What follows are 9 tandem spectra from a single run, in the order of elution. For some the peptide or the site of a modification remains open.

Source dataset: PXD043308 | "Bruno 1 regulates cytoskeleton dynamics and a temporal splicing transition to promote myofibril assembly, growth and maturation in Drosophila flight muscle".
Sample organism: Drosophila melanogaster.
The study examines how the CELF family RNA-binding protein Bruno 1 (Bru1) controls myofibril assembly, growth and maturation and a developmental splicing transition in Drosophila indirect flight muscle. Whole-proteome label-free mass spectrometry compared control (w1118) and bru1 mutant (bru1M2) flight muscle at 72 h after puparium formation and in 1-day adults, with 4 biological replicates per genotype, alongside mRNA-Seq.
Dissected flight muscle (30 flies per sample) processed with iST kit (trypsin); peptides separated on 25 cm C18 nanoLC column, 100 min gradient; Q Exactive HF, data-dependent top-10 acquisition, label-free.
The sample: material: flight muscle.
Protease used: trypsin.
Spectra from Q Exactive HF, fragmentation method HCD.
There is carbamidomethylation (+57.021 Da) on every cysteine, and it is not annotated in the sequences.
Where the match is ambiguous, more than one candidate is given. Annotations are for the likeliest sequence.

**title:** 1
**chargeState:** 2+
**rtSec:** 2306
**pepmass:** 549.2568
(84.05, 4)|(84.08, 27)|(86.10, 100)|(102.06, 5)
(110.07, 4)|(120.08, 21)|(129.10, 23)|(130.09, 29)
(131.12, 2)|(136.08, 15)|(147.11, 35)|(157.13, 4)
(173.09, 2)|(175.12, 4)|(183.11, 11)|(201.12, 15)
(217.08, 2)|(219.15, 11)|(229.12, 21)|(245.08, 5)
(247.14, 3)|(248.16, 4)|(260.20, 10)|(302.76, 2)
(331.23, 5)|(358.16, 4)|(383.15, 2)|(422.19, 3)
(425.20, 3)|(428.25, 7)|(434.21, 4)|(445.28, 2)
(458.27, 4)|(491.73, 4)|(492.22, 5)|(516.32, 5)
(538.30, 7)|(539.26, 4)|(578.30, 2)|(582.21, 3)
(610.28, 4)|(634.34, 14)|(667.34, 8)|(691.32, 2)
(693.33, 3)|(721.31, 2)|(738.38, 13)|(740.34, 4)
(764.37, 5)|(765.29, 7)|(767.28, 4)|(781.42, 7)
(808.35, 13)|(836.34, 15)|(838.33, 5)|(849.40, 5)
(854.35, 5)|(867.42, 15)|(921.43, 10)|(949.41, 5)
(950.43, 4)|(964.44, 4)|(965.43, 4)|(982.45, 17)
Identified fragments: 147.11 y1 +K | 260.20 y2 +L | 331.23 y3 +A | 445.28 y4 +N | 516.32 y5 +A | 229.12 b2 +LD | 358.16 b3 +E | 582.21 b5 +AE(al) | 767.28 b7 +AN | 129.10 y1-H2O | 130.09 y1-NH3 | 428.25 y4-NH3 | 201.12 a2 | 217.08 internal DE-CO | 245.08 internal DE | 84.05 imm. E-H2O | 84.08 imm. K-NH3 | 86.10 imm. L/I | 102.06 imm. E
Best hit: LDEAEANALK plus an aluminium ion in place of three protons (+23.958 Da), site not determined
Probability correct: 90%

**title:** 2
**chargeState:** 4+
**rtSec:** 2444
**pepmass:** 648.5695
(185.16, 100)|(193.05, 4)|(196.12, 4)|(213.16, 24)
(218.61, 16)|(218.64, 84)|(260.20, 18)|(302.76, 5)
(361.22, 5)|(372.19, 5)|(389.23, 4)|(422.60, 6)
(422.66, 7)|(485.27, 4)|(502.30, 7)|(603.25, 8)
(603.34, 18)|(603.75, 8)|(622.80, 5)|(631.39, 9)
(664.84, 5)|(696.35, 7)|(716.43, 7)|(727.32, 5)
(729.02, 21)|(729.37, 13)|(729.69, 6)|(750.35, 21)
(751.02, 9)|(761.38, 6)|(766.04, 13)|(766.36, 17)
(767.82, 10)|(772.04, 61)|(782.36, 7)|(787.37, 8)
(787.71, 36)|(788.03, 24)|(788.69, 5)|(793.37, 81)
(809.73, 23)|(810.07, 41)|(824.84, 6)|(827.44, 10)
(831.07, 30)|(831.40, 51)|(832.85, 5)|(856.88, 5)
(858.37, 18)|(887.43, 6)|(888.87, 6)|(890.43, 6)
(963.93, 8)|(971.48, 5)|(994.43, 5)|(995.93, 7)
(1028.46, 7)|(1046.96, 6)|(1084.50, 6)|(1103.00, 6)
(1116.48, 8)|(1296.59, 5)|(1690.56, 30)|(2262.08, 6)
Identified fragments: 260.20 y2 +LK | 502.30 y4 +NQ | 603.34 y5 +T | 716.43 y6 +L | 696.35 y11^2+ | 750.35 y18^3+ | 793.37 y19^3+ +E | 831.07 y20^3+ +L | 213.16 b2 +VL | 827.44 b7 | 485.27 y4-NH3 | 185.16 a2 | 831.40 y20^3+ iso1
Best hit: VLENRSQQDEERM(ox)DQLTNQLK selected as M+1
Probability correct: 90%
Molecular formula: C104H176N34O41S

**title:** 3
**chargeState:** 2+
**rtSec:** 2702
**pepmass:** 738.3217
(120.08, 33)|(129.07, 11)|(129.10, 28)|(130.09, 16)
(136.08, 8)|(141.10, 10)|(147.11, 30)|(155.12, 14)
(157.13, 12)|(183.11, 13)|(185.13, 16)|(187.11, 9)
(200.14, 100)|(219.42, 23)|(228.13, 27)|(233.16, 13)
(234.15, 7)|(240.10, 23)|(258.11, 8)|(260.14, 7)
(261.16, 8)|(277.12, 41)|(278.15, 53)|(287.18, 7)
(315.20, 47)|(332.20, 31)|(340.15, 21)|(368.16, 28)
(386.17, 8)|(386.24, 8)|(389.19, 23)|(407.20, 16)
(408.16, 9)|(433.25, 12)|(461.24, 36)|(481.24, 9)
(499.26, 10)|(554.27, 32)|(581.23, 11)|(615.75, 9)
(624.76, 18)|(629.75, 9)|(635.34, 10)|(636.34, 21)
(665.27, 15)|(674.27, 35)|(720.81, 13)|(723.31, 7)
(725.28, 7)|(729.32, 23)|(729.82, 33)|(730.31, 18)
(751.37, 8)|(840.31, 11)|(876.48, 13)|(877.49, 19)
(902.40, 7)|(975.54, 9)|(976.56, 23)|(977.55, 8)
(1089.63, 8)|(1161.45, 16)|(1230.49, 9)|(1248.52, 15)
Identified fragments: 147.11 y1 +K | 315.20 y3 +PA | 386.24 y4 +A | 636.34 y6 +SY | 751.37 y7 +D | 1248.52 y12 | 624.76 y12^2+ | 228.13 b2 +NI | 725.28 b7 | 840.31 b8 +D | 1161.45 b11 +SYA | 129.10 y1-H2O | 130.09 y1-NH3 | 1230.49 y12-H2O | 615.75 y12-H2O^2+ | 200.14 a2 | 287.18 a3 | 729.32 precursor-H2O^2+ | 729.82 precursor-NH3^2+ | 136.08 imm. Y
Best hit: NISGSDIDSYAPAK + a calcium ion in place of two protons (+37.947 Da) (site open)
Probability correct: 40%

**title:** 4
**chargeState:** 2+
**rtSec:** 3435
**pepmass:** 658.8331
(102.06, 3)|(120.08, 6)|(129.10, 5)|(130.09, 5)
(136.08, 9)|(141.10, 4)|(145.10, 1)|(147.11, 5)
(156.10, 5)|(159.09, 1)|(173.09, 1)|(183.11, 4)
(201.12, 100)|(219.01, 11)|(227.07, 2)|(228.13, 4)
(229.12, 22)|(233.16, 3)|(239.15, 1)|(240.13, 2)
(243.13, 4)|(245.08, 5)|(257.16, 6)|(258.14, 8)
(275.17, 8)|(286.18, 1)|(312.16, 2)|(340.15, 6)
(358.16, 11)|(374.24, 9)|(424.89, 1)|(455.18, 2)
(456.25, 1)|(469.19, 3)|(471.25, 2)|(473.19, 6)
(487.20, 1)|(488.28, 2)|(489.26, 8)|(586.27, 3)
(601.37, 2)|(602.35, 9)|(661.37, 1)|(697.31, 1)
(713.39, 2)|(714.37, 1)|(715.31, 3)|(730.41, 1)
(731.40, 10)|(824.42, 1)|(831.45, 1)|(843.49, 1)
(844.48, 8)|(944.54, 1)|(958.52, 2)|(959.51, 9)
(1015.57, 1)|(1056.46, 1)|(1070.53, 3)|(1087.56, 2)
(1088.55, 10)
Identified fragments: 147.11 y1 +K | 275.17 y2 +Q | 374.24 y3 +V | 489.26 y4 +N(deam) | 602.35 y5 +L | 731.40 y6 +E | 844.48 y7 +L | 959.51 y8 +D | 1088.55 y9 +E | 229.12 b2 +DI | 358.16 b3 +E | 473.19 b4 +D | 586.27 b5 +L | 715.31 b6 +E | 129.10 y1-H2O | 130.09 y1-NH3 | 257.16 y2-H2O | 258.14 y2-NH3 | 713.39 y6-H2O | 714.37 y6-NH3 | 471.25 y8-H2O^2+ | 1070.53 y9-H2O | 340.15 b3-H2O | 455.18 b4-H2O | 697.31 b6-H2O | 201.12 a2 | 227.07 internal ED-H2O | 228.13 internal VQ | 243.13 internal IE | 245.08 internal ED | 456.25 internal LN(deam)VQ | 487.20 internal EDLE | 102.06 imm. E
Best hit: DIEDLELN(deam)VQK
Probability correct: 98%
Molecular formula: C56H93N13O23

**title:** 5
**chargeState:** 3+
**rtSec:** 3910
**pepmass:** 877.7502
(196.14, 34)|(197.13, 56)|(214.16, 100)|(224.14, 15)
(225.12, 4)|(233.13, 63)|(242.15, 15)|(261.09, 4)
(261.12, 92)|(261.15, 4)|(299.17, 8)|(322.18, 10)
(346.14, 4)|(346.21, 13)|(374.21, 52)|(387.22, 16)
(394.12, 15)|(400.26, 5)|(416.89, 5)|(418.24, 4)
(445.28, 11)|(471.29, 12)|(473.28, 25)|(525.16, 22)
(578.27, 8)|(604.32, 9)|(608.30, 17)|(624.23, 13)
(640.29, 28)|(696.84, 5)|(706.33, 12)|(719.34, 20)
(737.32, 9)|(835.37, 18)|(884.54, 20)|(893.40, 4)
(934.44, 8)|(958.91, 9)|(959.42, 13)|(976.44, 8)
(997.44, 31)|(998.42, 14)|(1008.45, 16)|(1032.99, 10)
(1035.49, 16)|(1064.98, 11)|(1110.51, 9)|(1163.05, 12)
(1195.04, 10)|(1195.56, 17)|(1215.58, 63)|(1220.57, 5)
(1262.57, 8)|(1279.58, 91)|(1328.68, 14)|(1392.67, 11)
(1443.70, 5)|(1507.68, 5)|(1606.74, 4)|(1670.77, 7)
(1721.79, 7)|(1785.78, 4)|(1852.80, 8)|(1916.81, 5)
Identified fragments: 418.24 y3 +RDK | 578.27 y4 +C | 706.33 y5 +Q | 835.37 y6 +E | 934.44 y7 +V | 1035.49 y8 +T | 1279.58 y10 +PM(ox) | 640.29 y10^2+ | 1392.67 y11 +I | 696.84 y11^2+ | 1507.68 y12 +D | 1670.77 y13 +Y | 1785.78 y14 +D | 893.40 y14^2+ | 1916.81 y15 +M | 958.91 y15^2+ | 1008.45 y16^2+ +V | 1064.98 y17^2+ +I | 1195.04 y19^2+ +PY | 242.15 b2 +QI | 1215.58 y10-CH4SO | 1262.57 y10-NH3 | 608.30 y10-CH4SO^2+ | 1606.74 y13-CH4SO | 1721.79 y14-CH4SO | 976.44 y16-CH4SO^2+ | 1032.99 y17-CH4SO^2+ | 1163.05 y19-CH4SO^2+ | 224.14 b2-H2O | 225.12 b2-NH3 | 322.18 b3-NH3 | 1220.57 b10-H2O | 214.16 a2 | 346.14 internal VMD | 374.21 internal IPY | 394.12 internal DYD | 473.28 internal PYIV | 525.16 internal MDYD | 604.32 internal PYIVM | 719.34 internal PYIVMD | 959.42 y15^2+ iso1
Best hit: QIPYIVMDYDIPM(ox)TVEQCRDK selected as M+1
Probability correct: 98%
Molecular formula: C114H180N28O37S3

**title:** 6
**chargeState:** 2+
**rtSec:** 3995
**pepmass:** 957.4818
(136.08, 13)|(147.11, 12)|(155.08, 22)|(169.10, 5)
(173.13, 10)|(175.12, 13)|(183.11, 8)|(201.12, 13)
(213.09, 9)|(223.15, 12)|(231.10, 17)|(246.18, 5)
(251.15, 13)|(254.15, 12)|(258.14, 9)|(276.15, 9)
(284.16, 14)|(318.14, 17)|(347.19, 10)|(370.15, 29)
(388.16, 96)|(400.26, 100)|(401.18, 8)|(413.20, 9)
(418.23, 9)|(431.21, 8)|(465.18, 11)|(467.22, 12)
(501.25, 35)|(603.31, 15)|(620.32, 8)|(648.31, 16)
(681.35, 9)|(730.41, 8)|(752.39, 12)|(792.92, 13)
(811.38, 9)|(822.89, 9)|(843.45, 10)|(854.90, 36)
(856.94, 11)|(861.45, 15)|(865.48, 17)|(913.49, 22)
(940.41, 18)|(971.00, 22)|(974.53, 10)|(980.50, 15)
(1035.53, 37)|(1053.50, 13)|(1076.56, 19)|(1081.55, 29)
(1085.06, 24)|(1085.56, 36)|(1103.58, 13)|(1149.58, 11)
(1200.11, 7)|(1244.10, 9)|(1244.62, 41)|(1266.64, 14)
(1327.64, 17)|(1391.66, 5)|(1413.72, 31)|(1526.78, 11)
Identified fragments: 147.11 y1 +K | 246.18 y2 +V | 400.26 y4 +PG | 730.41 y8 | 861.45 y9 +M | 974.53 y10 +I | 1103.58 y11 +Q(deam) | 1266.64 y12 +Y | 1413.72 y13 +F | 1526.78 y14 +I | 388.16 b3 +SYH | 501.25 b4 +I | 648.31 b5 +F | 811.38 b6 +Y | 940.41 b7 +Q(deam) | 1053.50 b8 +I | 1085.56 y11-H2O | 370.15 b3-H2O | 620.32 a5 | 155.08 internal PG | 223.15 internal HI-CO | 251.15 internal HI | 254.15 internal VPG | 284.16 internal SVP | 136.08 imm. Y
Best hit: SYHIFYQ(deam)IMSGSVPGVK
Probability correct: 99%
Molecular formula: C89H132N20O25S

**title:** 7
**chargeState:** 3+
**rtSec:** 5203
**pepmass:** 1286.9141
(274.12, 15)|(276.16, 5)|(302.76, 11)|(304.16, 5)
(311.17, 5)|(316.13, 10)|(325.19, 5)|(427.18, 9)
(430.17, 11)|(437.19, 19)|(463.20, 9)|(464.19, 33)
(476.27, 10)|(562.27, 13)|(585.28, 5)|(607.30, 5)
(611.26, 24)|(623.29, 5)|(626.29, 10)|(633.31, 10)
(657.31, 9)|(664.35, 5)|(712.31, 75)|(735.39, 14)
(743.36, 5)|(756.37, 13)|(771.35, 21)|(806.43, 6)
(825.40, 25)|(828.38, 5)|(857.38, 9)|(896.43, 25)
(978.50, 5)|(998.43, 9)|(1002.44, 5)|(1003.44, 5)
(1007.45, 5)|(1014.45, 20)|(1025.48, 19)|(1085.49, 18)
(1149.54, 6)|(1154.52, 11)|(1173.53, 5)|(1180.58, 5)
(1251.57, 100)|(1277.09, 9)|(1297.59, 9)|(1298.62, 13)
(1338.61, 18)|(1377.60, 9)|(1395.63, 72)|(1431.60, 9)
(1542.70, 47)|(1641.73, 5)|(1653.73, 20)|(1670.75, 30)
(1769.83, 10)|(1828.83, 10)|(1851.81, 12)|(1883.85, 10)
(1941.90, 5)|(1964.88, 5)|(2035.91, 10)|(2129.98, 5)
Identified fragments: 304.16 y2 +ER | 464.19 y3 +C | 611.26 y4 +F | 712.31 y5 +T | 825.40 y6 +I | 896.43 y7 +A | 1025.48 y8 +E | 1154.52 y9 +E | 1251.57 y10 +P | 626.29 y10^2+ | 1338.61 y11 +S | 1395.63 y12 +G | 1542.70 y13 +F | 1670.75 y14 +Q | 1769.83 y15 +V | 1883.85 y16 +N | 316.13 b2 +WE | 430.17 b3 +N | 771.35 b6 +PLM | 828.38 b7 +G | 1014.45 b8 +W | 1085.49 b9 +A | 1431.60 b13 | 1641.73 b15 +PL | 1007.45 y8-H2O | 1377.60 y12-H2O | 1653.73 y14-NH3 | 623.29 b5-NH3 | 743.36 a6 | 325.19 internal NPL | 427.18 internal PEEA | 657.31 internal PLSNMN
Best hit: WENPLMGWASSGDPLSNMNVQFGSPEEAITFCER selected as M+2
Probability correct: 95%
Molecular formula: C168H246N44O55S3

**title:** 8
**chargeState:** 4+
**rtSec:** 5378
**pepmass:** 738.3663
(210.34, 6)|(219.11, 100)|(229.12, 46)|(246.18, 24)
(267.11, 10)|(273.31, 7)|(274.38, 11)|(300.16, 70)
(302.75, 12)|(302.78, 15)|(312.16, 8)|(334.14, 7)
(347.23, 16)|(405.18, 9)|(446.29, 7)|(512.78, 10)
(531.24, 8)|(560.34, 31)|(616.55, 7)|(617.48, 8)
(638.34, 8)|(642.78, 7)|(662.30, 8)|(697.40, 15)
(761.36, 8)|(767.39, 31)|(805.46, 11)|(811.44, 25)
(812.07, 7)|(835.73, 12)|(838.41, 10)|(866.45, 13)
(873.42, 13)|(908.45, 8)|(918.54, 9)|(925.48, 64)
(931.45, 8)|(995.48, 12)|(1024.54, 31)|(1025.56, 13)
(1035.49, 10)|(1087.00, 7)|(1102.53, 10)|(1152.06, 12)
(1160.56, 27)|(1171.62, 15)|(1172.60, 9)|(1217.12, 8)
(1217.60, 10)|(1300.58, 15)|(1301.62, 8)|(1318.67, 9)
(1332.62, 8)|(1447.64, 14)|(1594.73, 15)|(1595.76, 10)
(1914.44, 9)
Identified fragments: 246.18 y2 +VK | 347.23 y3 +T | 446.29 y4 +V | 560.34 y5 +N | 697.40 y6 +H | 811.44 y7 +N | 925.48 y8 +N | 1024.54 y9 +V | 512.78 y9^2+ | 1171.62 y10 +F | 1318.67 y11 +F | 995.48 y16^2+ | 1102.53 y18^2+ +TL | 873.42 y22^3+ | 219.11 b2 +FA | 908.45 y8-NH3 | 229.12 internal ID | 267.11 internal EH | 300.16 internal AID
Best hit: FAIDALDTLEHEFEFFVNNHNVTVK selected as M+1
Probability correct: 99%
Molecular formula: C136H197N33O41

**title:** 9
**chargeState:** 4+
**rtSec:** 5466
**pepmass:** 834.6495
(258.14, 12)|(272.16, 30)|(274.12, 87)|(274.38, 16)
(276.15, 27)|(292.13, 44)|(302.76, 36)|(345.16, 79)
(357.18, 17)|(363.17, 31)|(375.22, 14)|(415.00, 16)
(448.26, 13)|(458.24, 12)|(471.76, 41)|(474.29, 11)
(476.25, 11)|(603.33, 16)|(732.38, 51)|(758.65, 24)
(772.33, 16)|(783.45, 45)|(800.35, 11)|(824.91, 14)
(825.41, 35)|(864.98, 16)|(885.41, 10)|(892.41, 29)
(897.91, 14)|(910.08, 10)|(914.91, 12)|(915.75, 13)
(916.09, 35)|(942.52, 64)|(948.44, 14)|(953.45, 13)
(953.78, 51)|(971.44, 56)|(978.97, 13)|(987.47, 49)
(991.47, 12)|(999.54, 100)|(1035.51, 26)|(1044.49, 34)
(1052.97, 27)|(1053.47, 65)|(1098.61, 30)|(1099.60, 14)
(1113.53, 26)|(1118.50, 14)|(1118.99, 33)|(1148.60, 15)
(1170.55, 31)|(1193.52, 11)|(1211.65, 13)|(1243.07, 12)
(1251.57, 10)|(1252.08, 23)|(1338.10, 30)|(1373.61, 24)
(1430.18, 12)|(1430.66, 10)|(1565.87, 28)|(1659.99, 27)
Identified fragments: 276.15 y2 +EK | 375.22 y3 +V | 474.29 y4 +V | 603.33 y5 +E | 732.38 y6 +E | 942.52 y8 +PI | 471.76 y8^2+ | 999.54 y9 +G | 1098.61 y10 +V | 1113.53 y19^2+ | 1430.66 y25^2+ | 1044.49 y28^3+ +SAI | 292.13 b3 +GFS | 363.17 b4 +A | 476.25 b5 +I | 258.14 y2-H2O | 274.12 b3-H2O | 345.16 b4-H2O | 458.24 b5-H2O | 448.26 a5 | 272.16 internal SAI | 357.18 internal LAGD
Best hit: GFSAILAGDYDHLPEVAFYM(ox)VGPIEEVVEK plus an aluminium ion in place of three protons (+23.958 Da), site not determined
Probability correct: 40%